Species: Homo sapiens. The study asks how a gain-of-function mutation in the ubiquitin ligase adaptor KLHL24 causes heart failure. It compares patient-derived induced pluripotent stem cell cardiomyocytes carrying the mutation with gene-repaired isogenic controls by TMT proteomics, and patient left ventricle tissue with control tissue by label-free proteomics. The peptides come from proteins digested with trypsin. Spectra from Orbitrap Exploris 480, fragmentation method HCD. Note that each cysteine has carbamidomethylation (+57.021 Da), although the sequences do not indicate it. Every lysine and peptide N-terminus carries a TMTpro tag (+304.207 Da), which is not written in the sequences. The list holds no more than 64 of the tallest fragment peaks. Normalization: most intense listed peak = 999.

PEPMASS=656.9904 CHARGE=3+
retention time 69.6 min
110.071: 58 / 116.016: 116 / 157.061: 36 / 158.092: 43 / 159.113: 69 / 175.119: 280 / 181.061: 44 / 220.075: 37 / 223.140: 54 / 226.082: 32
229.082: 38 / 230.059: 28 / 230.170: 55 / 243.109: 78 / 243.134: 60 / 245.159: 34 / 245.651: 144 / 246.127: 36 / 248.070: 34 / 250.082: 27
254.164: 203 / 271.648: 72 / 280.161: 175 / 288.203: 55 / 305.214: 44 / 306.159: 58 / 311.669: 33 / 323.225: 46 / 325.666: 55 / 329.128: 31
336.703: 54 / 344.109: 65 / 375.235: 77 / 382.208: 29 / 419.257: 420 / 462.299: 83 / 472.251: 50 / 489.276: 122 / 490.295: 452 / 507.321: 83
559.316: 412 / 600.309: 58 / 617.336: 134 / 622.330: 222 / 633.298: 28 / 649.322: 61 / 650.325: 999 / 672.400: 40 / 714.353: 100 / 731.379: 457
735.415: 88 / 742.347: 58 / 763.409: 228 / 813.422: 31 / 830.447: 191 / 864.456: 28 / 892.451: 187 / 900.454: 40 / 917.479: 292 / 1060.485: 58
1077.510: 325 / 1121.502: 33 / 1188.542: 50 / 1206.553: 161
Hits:
1. NACIECSVNQNSIR, high
Modified residues: only the fixed ones
Chemical formula: C72[13C]7H134N24[15N]2O28S2
Bonds covered: 13 of 13
Protein match: Ataxin-10 (ATXN10, Q9UBB4)
Protein positions: 90-103
Order taken from the database: none
Peaks accounted for: [(158.092, "y1-NH3"), (175.119, "y1"), (220.075, "internal-CS-CO"), (230.059, "internal-CS-H2O"), (243.109, "internal-NQ"), (243.134, "internal-IE"), (248.070, "internal-CS"), (288.203, "y2"), (305.214, "whole tag"), (375.235, "y3"), (419.257, "b1"), (462.299, "a2"), (472.251, "y4-NH3"), (489.276, "y4"), (490.295, "b2"), (600.309, "y5-NH3"), (617.336, "y5"), (622.330, "a3"), (633.298, "b3-NH3"), (650.325, "b3"), (714.353, "y6-NH3"), (731.379, "y6"), (735.415, "a4"), (763.409, "b4"), (813.422, "y7-NH3"), (830.447, "y7"), (864.456, "a5"), (892.451, "b5"), (900.454, "y8-NH3"), (917.479, "y8"), (1060.485, "y9-NH3"), (1077.510, "y9"), (1121.502, "b7-H2O"), (1188.542, "y10-H2O"), (1206.553, "y10")]